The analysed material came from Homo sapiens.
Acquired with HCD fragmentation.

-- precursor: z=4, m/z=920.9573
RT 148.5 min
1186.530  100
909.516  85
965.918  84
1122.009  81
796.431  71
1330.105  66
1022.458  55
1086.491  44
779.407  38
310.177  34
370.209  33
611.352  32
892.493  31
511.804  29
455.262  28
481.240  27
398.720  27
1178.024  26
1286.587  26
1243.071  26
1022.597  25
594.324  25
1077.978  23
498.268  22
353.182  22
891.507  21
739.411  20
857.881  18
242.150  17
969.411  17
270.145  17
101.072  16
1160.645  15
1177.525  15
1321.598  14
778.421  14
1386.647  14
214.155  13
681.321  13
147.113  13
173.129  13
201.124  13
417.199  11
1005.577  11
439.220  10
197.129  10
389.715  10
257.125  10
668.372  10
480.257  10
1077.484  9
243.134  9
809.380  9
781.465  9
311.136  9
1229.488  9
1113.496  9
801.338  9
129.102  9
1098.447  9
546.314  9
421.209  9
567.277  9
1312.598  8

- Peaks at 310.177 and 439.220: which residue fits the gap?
  Measured gap 129.043 versus residue mass 129.043: a match to glutamate (E).

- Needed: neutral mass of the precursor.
  3679.800 Da [(m/z − 1.00728) × 4].

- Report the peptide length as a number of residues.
  31 residues.

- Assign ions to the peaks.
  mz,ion
1186.530,y19²⁺
909.516,b8
965.918,y15²⁺
1122.009,y18²⁺
796.431,b7
1330.105,y22²⁺
1022.458,y16²⁺
1086.491,y17²⁺
779.407,b7-NH3
310.177,y2
370.209,b3
611.352,b5
892.493,b8-NH3
481.240,b4-NH3
1178.024,y19-NH3²⁺
1286.587,y21²⁺
1243.071,y20²⁺
1022.597,b9
594.324,b5-NH3
1077.978,y17-NH3²⁺
498.268,b4
353.182,b3-NH3
891.507,b8-H2O
739.411,b6
857.881,y13²⁺
242.150,b2
969.411,y7
101.072,a1
1177.525,y19-H2O²⁺
1321.598,y22-NH3²⁺
778.421,b7-H2O
1386.647,y23²⁺
214.155,a2
681.321,y5
147.113,y1
173.129,int. IS-CO
201.124,int. IS
417.199,int. SSIE
1005.577,b9-NH3
439.220,y3
257.125,int. QQ
480.257,b4-H2O
1077.484,y17-H2O²⁺
243.134,int. IE
809.380,y6
1229.488,y9
1113.496,y18-NH3²⁺
801.338,y12²⁺
129.102,y1-H2O
1098.447,y8
421.209,y3-H2O
567.277,y4

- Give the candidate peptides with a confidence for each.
  QLQQIQGLISSIEAQLSELRSEMEC(cam)QNQEYK (confidence 99%)

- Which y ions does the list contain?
  y1, y2, y3, y4, y5, y6, y7, y8, y9, y12, y13, y15, y16, y17, y18, y19, y20, y21, y22 and y23.

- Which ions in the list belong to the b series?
  b2, b3, b4, b5, b6, b7, b8 and b9.

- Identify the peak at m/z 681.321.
  The peak at m/z 681.321 is y5: the last 5 residues (NQEYK), charge 1+.